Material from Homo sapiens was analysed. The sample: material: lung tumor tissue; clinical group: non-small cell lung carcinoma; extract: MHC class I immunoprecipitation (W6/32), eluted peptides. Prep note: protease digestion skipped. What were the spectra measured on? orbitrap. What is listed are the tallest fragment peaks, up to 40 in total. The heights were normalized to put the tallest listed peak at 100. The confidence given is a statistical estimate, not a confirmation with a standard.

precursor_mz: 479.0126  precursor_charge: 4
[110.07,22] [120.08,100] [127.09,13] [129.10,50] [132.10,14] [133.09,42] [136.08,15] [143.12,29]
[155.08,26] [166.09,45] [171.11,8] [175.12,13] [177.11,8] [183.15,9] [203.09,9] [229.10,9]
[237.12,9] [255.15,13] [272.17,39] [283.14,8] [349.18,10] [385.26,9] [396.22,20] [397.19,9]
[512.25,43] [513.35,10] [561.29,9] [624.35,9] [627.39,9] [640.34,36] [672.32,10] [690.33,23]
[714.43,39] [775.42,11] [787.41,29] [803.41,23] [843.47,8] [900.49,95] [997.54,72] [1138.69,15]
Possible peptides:
1. KGPMFELLPGESNKIPR, 99%
Mods: none
Intensity explained: 60%
Bonds covered: 12 of 16
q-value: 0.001
Protein match: Serglycin (SRGN, P10124)
Protein positions: 53-69
Species: Homo sapiens
Observed mass: 1912.021 Da
Fragment matches: Imm-F = 120.08, internal GP-CO = 127.09, b3-H2O++ = 133.09, internal GP = 155.08, y1 = 175.12, internal PM = 229.10, y2-NH3 = 255.15, y2 = 272.17, y3 = 385.26, b4-NH3 = 397.19, y4 = 513.35, b5 = 561.29, y5 = 627.39, b6-H2O = 672.32, b6 = 690.33, y6 = 714.43, a7 = 775.42, b7 = 803.41, y7 = 843.47, y8 = 900.49, y9 = 997.54